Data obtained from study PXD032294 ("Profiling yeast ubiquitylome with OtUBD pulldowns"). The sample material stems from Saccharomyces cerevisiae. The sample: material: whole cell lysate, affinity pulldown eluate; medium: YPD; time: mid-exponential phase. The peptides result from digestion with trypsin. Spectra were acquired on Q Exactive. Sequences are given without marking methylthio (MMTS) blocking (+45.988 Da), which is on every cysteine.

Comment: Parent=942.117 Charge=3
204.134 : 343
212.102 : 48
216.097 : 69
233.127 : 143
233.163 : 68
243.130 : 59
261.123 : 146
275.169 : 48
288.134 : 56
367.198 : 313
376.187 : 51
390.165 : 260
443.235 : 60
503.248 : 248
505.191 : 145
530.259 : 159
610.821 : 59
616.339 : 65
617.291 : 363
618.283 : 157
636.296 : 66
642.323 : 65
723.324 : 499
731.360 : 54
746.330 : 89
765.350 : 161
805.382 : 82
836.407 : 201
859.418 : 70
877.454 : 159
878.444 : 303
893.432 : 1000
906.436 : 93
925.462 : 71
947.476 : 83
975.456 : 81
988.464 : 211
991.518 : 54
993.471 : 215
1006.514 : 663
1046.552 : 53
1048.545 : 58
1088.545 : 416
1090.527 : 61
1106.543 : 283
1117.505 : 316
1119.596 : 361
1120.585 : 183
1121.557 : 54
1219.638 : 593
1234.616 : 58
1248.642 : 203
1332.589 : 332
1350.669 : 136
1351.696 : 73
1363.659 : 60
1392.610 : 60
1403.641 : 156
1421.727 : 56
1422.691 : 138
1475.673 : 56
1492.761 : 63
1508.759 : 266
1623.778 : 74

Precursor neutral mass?
The neutral mass is 2823.329 Da, from (m/z − 1.00728) × 3.

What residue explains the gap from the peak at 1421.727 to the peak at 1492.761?
Taking the difference yields 71.034, in agreement with alanine (A), residue mass 71.037.

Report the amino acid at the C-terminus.
K = lysine.

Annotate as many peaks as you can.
{"204.134": "y_2", "367.198": "y_3", "530.259": "y_4", "617.291": "y_5", "746.330": "y_6", "859.418": "y_7", "988.464": "y_8", "1117.505": "y_9", "1332.589": "y_11", "1403.641": "y_12", "642.323": "b_5", "805.382": "b_6", "906.436": "b_7", "993.471": "b_8", "1106.543": "b_9", "1219.638": "b_10", "1350.669": "b_11", "1421.727": "b_12", "1492.761": "b_13", "975.456": "b_8-H2O", "1088.545": "b_9-H2O", "878.444": "a_7"}

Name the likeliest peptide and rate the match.
  VYLEHYTSILMAASQEELESYYGK: 99%